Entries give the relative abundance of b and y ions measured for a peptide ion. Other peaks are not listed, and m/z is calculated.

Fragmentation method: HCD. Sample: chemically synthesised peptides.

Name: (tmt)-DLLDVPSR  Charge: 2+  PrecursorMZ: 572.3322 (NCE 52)
175.119=64 = y1
262.151=7 = y2
345.197=100 = b1
359.204=28 = y3
458.272=97 = y4
571.365=18 = b3
573.299=2 = y5
686.383=59 = y6
785.461=1 = b5
799.467=3 = y7

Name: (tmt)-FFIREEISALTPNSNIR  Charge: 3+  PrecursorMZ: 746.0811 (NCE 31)
175.119=50 = y1
526.292=50 = b6²⁺
700.374=100 = y6
718.411=100 = b10²⁺
768.935=100 = b11²⁺
801.421=50 = y7

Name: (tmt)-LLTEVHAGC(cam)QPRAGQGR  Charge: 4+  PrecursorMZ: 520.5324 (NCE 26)
175.119=3 = y1
343.254=4 = b1
371.209=2 = y7²⁺
417.220=2 = y4
432.211=45 = y12³⁺
456.338=7 = b2
461.782=11 = b6²⁺
465.234=10 = y13³⁺
488.258=4 = y5
497.300=4 = b7²⁺
515.254=3 = y9²⁺
525.811=1 = b8²⁺
543.765=41 = y10²⁺
557.386=9 = b3
579.283=100 = y11²⁺
579.625=2 = y16³⁺
605.826=1 = b9²⁺
616.663=1 = b15³⁺
635.670=1 = b16³⁺
647.813=39 = y12²⁺
669.856=2 = b10²⁺
686.429=49 = b4
697.347=5 = y13²⁺
761.868=2 = y14²⁺
785.497=33 = b5
812.392=2 = y15²⁺
868.934=1 = y16²⁺

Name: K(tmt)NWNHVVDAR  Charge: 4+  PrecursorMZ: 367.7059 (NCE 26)
175.119=14 = y1
230.629=2 = y4²⁺
246.156=100 = y2
280.164=1 = y5²⁺
348.693=17 = y6²⁺
361.183=39 = y3
405.714=27 = y7²⁺
455.248=3 = b5²⁺
460.251=37 = y4
472.308=26 = b2
498.754=11 = y8²⁺
555.776=1 = y9²⁺
559.320=25 = y5
696.379=10 = y6
772.430=2 = b4
810.422=4 = y7

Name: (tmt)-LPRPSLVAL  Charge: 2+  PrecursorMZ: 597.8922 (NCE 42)
132.102=40 = y1
203.139=44 = y2
302.207=4 = y3
343.254=100 = b1
390.750=34 = b5²⁺
447.292=45 = b6²⁺
496.826=53 = b7²⁺
532.345=32 = b8²⁺
596.408=7 = b3
599.376=15 = y6
693.461=5 = b4
780.493=7 = b5
852.530=91 = y8
893.577=18 = b6
992.645=9 = b7